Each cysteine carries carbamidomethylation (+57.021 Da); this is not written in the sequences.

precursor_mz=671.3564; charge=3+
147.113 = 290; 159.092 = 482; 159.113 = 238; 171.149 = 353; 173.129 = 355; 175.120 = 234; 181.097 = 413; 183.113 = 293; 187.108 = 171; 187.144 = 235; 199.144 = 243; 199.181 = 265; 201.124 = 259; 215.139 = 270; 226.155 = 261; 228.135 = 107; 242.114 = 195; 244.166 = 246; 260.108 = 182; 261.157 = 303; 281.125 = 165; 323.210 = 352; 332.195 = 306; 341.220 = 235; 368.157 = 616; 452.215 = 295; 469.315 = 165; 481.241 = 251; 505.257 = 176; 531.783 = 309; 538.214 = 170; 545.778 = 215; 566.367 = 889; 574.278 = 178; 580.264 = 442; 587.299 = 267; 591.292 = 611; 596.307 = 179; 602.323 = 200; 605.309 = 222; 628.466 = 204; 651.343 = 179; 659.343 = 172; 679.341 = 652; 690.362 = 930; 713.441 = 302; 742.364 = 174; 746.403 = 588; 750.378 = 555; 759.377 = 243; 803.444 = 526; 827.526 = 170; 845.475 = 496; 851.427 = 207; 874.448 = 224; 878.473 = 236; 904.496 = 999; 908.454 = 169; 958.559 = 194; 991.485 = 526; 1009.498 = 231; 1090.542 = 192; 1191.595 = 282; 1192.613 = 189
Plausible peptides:
- PPAADQVATGTVTIVCVANK - 0.99
PTMs: only the fixed ones; Calculated mass: 2011.0408 Da; Mass error: +3.2 ppm; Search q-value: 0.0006; Peptide ends: one end was not made by the enzyme
Assignments:
904.50,y(8)+
690.36,y(6)+
679.34,b(7)+
591.29,y(5)+
750.38,b(8)+
803.44,y(7)+
991.49,b(11)-H2O+
332.20,y(3)+
261.16,y(2)+
452.22,b(5)+
147.11,y(1)+
1191.60,b(13)-H2O+
1009.50,b(11)+
851.43,b(9)+
1090.54,b(12)-H2O+
651.34,a(7)+
908.45,b(10)+

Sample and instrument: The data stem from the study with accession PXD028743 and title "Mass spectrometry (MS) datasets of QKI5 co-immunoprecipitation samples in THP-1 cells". Source species: Homo sapiens. Experimental condition: strain: THP-1; material: nuclear lysate; treatment: anti-QKI5 immunoprecipitation. The protein sample was treated with trypsin for digestion. Instrument: Q Exactive, HCD.